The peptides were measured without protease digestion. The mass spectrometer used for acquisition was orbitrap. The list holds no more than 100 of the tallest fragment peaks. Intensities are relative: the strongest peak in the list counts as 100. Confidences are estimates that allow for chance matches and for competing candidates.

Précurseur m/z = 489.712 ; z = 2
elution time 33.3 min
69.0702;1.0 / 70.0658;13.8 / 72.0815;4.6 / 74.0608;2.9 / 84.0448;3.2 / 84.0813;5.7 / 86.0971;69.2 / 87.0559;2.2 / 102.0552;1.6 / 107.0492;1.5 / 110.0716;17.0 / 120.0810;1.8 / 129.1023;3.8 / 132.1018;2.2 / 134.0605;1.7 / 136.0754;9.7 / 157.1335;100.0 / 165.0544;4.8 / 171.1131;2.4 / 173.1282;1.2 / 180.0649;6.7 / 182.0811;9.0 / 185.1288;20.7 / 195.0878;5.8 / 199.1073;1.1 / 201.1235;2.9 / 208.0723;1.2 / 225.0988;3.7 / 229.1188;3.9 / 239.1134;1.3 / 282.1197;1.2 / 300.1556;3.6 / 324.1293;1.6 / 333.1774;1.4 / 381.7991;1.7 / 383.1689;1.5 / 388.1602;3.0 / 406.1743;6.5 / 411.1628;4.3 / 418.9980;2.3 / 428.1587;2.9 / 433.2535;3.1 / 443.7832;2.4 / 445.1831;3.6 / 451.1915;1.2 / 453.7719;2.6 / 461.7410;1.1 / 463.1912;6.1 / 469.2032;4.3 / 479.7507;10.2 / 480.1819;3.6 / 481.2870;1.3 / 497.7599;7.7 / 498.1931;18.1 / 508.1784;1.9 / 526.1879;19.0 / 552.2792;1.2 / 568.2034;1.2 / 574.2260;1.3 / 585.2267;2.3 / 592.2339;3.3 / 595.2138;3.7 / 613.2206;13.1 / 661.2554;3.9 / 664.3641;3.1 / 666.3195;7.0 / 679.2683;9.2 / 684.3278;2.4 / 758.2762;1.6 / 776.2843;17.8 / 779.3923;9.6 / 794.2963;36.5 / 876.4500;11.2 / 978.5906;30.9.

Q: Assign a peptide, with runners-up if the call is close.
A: AIDSEGHSY (confidence 99%)

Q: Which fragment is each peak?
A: immonium E-H2O at 84.04 | immonium L/I at 86.10 | immonium E at 102.06 | immonium H at 110.07 | immonium Y at 136.08 | a2 at 157.13 | y1 at 182.08 | b2 at 185.13 | internal GH at 195.09 | internal ID-CO at 201.12 | internal HS at 225.10 | internal ID at 229.12 | internal GHS at 282.12 | b3 at 300.16 | internal EGH at 324.13 | y3-H2O at 388.16 | y3 at 406.17 | internal SEGH at 411.16 | y4-H2O at 445.18 | y4 at 463.19 | y5-H2O at 574.23 | y5 at 592.23 | y6-H2O at 661.26 | y6 at 679.27 | y7-H2O at 776.28 | y7 at 794.30

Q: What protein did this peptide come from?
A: Small integral membrane protein 8 (SMIM8, Q96KF7), residues 80 to 88.